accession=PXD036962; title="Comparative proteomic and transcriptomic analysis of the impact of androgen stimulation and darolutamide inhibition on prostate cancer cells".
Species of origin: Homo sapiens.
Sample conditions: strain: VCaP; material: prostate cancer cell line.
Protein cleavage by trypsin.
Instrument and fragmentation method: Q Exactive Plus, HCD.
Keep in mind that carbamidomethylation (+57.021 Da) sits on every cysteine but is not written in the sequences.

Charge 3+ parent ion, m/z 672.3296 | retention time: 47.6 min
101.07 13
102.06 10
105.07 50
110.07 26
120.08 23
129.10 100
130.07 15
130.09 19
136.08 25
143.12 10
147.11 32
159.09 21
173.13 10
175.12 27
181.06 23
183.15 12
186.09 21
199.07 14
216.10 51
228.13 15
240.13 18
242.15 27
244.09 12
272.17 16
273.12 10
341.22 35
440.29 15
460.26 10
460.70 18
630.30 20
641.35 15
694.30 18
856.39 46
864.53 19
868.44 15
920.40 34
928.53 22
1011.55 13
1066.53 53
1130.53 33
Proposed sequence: SQGQLNEKPLPEGWEM[Oxidation]R - 90%
Molecular formula: C86H135N25O29S
Error: +4.5 ppm
Backbone bonds with an ion: 6 of 16
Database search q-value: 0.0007
Protein: E3 ubiquitin-protein ligase Itchy homolog (ITCH, Q96J02)
Position in protein: 471-487
Precursor neutral mass: 2013.967 Da
Annotation:
  101.07 Imm-Q
  102.06 Imm-E
  159.09 Imm-W
  175.12 y1
  199.07 b2-NH3
  216.10 b2
  273.12 b3
  460.70 y7²⁺
  630.30 y5-CH4SO
  694.30 y5
  856.39 y7-CH4SO
  920.40 y7
  1066.53 y9-CH4SO
  1130.53 y9